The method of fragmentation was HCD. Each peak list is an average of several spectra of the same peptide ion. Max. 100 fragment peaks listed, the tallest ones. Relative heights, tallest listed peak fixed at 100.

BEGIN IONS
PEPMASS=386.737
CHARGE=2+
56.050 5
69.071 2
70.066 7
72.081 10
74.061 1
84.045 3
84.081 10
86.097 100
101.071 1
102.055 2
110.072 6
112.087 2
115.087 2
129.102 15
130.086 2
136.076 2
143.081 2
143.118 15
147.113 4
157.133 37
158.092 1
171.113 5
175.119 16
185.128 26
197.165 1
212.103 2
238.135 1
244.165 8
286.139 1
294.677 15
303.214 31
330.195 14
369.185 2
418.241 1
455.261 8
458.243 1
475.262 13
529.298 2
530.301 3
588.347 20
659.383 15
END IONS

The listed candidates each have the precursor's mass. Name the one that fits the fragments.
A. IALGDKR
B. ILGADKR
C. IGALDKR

Best fit: A

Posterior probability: 99%
Fragment annotation: 175.119: y1; 303.214: y2; 418.241: y3; 475.262: y4; 238.135: y4(2+); 588.347: y5; 294.677: y5(2+); 659.383: y6; 330.195: y6(2+); 185.128: b2; 158.092: y1-NH3; 157.133: a2; 143.118: LG-CO internal; 171.113: LG internal; 286.139: LGD internal; 84.081: imm(K-NH3); 86.097: imm(L/I); 112.087: imm(R-NH3)